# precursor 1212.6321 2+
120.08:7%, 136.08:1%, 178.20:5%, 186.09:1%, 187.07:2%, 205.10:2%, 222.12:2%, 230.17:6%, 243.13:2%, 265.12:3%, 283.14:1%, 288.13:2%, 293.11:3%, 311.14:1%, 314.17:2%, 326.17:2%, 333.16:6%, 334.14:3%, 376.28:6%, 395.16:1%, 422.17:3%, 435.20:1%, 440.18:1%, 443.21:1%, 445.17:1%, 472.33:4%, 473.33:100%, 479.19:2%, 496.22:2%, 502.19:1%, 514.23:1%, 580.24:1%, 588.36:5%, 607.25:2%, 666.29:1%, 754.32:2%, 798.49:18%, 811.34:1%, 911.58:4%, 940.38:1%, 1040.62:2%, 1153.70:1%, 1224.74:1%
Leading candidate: EYFGQFGEIEAIELPIDPK(+229.16)
Estimated confidence: 0.99
Lower-ranked matches: none in contention
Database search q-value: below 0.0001
Measured neutral mass: 2423.250 Da
Annotation: [(120.08, "imm. F"), (136.08, "imm. Y"), (186.09, "internal GQ"), (187.07, "internal GE"), (205.10, "internal FG"), (230.17, "cleaved tag"), (243.13, "internal EI"), (265.12, "a2"), (283.14, "internal YF-CO"), (293.11, "b2"), (311.14, "internal YF"), (314.17, "internal IEA"), (326.17, "internal PID"), (333.16, "internal FGQ"), (334.14, "internal FGE"), (376.28, "y1"), (422.17, "b3-H2O"), (440.18, "b3"), (443.21, "internal EIEA"), (473.33, "y2"), (479.19, "b4-H2O"), (496.22, "internal YFGQ"), (588.36, "y3"), (607.25, "b5-H2O"), (754.32, "b6-H2O"), (798.49, "y5"), (811.34, "b7-H2O"), (911.58, "y6"), (940.38, "b8-H2O"), (1040.62, "y7"), (1153.70, "y8"), (1224.74, "y9")]

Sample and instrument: The sample derives from Mus musculus. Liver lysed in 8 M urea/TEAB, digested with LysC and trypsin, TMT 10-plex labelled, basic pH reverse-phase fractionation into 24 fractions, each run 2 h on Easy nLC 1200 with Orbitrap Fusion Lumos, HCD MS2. Sample conditions: run type: fraction series; material: liver; genotype: Hlcs floxed; time: 24 h fasted; tmt mix: eGFP-injected control and iCre-injected Hlcs liver knockout; fraction: 15. Digested with trypsin. The peptide ions were fragmented by HCD; the mass spectrometer was Orbitrap Fusion Lumos.